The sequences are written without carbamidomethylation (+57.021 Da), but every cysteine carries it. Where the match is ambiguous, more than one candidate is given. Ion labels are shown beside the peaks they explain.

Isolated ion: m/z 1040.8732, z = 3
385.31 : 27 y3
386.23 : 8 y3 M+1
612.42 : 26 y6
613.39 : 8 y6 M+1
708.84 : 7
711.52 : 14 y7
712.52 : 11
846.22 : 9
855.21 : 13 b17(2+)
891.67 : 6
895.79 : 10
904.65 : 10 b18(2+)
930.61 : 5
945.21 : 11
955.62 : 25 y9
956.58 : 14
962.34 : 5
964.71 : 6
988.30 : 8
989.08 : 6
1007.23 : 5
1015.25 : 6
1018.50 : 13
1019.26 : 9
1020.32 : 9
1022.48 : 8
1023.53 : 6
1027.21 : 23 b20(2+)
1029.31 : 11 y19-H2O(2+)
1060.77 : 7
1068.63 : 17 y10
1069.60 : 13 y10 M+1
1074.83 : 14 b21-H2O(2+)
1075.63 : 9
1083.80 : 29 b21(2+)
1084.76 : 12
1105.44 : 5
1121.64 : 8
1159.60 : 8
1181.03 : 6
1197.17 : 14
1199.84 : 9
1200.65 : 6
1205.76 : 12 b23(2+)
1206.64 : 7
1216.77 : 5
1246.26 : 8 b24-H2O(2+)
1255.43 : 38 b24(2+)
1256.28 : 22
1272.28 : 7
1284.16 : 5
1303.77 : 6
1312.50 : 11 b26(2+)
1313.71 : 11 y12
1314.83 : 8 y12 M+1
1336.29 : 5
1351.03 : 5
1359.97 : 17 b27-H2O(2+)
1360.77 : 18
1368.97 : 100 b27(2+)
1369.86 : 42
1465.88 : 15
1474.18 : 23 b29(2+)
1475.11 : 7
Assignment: EHPVTGGGLPTYGTEVLVNMIN(deam)EVGGLPLR
Confidence: high
Modified residues: deamidation on N22
Theoretical neutral mass: 3119.5961 Da
Precursor mass error: +0.5 ppm
Explained intensity: 55%
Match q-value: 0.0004
Precursor neutral mass: 3119.598 Da

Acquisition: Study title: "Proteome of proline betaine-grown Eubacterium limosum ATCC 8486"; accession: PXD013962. The material is from Eubacterium limosum. Experimental condition: strain: ATCC 8486; material: cells; medium: defined medium with 50 mM proline betaine; treatment: growth substrate proline betaine. The enzyme used for digestion was trypsin. The mass spectrometer used for acquisition was Orbitrap Fusion. MS2 resolution: low (0.5 m/z tolerance).